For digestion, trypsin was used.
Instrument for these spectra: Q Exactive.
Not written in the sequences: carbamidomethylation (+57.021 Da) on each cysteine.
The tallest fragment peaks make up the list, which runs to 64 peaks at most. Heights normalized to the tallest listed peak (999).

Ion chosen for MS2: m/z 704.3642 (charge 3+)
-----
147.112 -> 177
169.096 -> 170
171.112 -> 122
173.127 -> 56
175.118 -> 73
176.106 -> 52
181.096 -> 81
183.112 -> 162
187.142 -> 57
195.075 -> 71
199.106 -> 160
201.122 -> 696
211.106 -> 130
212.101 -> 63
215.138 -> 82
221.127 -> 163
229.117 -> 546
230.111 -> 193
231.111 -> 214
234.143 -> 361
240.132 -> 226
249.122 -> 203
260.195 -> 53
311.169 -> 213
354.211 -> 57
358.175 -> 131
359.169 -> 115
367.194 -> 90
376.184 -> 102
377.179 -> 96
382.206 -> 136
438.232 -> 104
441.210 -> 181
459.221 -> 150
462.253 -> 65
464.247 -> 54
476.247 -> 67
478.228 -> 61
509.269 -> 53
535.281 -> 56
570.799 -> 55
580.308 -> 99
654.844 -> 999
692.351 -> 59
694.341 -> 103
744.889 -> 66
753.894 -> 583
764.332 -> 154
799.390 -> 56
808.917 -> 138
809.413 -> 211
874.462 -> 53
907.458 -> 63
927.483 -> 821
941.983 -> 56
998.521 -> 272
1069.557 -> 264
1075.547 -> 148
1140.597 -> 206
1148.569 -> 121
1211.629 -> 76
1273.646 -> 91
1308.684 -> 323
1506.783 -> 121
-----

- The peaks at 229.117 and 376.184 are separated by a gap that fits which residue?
  Gap 147.067: phenylalanine (F), residue mass 147.068.

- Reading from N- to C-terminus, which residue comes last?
  Lysine, symbol K.

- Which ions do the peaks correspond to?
  147.112 → y(1) +K
234.143 → y(2) +S
462.253 → y(4) +LD
367.194 → y(6)++ +RD
927.483 → y(8) +PP
464.247 → y(8)++
998.521 → y(9) +A
1069.557 → y(10) +A
535.281 → y(10)++
1140.597 → y(11) +A
570.799 → y(11)++
1211.629 → y(12) +A
1308.684 → y(13) +P
654.844 → y(13)++
1506.783 → y(15) +PT
753.894 → y(15)++
941.983 → y(18)++ +FTQ
229.117 → b(2) +EV
376.184 → b(3) +F
744.889 → y(15)-H2O++
808.917 → y(16)-H2O++
809.413 → y(16)-NH3++
211.106 → b(2)-H2O
358.175 → b(3)-H2O
459.221 → b(4)-H2O
201.122 → a(2)
169.096 → int(PA)
171.112 → int(PT-CO)
181.096 → int(PT-H2O)
199.106 → int(PT)
212.101 → int(TQ-H2O)
221.127 → int(FT-CO)
230.111 → int(TQ)
231.111 → int(FT-H2O)
240.132 → int(PAA)
249.122 → int(FT)
311.169 → int(PAAA)
359.169 → int(FTQ-H2O)
377.179 → int(FTQ)
382.206 → int(PAAAA)
438.232 → int(PTPAA)
476.247 → int(VFTQ)
509.269 → int(PTPAAA)

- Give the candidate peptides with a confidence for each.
  EVFTQPTPAAAAPPRDLDSK
Probability correct: 0.99
Competing matches: none

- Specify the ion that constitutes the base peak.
  m/z 654.844 is labelled y(13)++, which refers to the last 13 residues (PAAAAPPRDLDSK), charge 2+.

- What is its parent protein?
  mitogen-activated protein kinase kinase (MAP2K6, A0A671YP87), residues 19 to 38.